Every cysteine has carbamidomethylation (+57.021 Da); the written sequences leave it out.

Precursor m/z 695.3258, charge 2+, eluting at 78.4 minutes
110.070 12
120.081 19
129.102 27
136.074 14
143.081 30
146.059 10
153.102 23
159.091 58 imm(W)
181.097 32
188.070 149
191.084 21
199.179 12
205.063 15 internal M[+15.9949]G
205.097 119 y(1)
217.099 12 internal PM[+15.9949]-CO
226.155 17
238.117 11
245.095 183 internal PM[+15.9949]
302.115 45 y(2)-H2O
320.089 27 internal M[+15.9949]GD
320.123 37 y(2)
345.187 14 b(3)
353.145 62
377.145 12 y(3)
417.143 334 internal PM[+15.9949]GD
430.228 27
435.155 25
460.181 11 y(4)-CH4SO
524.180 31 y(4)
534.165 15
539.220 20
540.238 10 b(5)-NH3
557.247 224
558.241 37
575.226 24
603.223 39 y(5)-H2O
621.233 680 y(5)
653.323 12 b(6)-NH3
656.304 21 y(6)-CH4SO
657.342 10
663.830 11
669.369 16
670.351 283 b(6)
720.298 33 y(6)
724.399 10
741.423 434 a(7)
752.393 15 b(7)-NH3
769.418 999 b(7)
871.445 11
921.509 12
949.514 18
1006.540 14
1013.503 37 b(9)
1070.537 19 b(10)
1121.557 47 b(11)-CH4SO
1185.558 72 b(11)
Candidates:
1. RTSPDLVPM[+15.9949]GDW, 0.99
Calculated monoisotopic mass: 1388.6395 Da | Mass error: -1.7 ppm | Explained intensity: 80% | From protein: AP-2 complex subunit alpha-2 (AP2A2, O94973) | Residues: 177-188 | Measured neutral mass: 1388.637 Da | Order taken from the database: R1-S3, P4-L6

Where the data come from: Material from Homo sapiens was analysed. The sample: material: prefrontal cortex, sarkosyl-insoluble filament extract; clinical group: FTLD-TDP type C; extract: sarkosyl-insoluble, chymotrypsin digest; fraction: 2. Digest: chymotrypsin. Instrument = Q Exactive Plus; fragmentation = HCD.